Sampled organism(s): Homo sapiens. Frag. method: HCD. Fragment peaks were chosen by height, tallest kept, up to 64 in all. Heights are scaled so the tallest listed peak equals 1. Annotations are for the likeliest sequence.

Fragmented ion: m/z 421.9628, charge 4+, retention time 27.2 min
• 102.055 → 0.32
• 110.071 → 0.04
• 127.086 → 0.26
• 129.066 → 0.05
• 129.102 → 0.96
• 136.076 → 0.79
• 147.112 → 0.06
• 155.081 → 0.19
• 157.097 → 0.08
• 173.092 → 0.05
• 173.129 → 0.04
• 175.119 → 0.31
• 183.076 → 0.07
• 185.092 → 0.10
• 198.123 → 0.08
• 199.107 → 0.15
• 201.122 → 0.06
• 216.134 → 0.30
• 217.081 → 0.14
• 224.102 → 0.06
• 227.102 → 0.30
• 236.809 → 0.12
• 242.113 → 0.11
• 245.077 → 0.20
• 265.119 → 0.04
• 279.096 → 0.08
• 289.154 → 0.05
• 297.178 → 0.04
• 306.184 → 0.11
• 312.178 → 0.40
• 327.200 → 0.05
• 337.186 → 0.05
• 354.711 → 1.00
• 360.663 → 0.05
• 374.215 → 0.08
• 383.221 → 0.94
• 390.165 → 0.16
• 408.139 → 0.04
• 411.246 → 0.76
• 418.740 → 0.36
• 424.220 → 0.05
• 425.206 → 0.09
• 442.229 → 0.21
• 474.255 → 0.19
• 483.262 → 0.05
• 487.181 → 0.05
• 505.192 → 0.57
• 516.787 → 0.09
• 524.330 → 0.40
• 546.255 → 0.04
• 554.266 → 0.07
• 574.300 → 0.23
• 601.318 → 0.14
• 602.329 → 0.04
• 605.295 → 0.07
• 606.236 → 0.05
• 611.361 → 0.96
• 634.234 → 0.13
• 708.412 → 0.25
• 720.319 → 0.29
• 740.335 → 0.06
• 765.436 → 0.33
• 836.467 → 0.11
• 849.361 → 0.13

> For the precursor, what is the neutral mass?
The neutral mass is 1683.822 Da, from (m/z − 1.00728) × 4.

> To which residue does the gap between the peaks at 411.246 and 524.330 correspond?
That is a gap of 113.084, so it matches leucine or isoleucine (L/I) (residue mass 113.084).

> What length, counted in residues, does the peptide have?
The peptide is 15 residues long.

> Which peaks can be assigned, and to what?
175.119  y1
312.178  y2
411.246  y3
524.330  y4
611.361  y5
306.184  y5 2+
708.412  y6
354.711  y6 2+
236.809  y6 3+
765.436  y7
383.221  y7 2+
836.467  y8
418.740  y8 2+
483.262  y9 2+
216.134  b2
157.097  b3 2+
442.229  b4
605.295  b5
720.319  b6
360.663  b6 2+
849.361  b7
297.178  y5-H2O 2+
374.215  y7-H2O 2+
474.255  y9-H2O 2+
198.123  b2-H2O
199.107  b2-NH3
424.220  b4-H2O
425.206  b4-NH3
127.086  GP-CO internal
129.066  AG internal
155.081  GP internal
173.129  SI-CO internal
185.092  PS internal
201.122  SI internal
217.081  DE-CO internal
224.102  GPS-H2O internal
227.102  PE internal
242.113  GPS internal
245.077  DE internal
279.096  YD internal
390.165  PEY internal
408.139  EYD internal
505.192  PEYD internal
634.234  PEYDE internal
102.055  imm(E)
110.071  imm(H)
136.076  imm(Y)

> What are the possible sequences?
1) SKPEYDEAGPSIVHR, high, 95%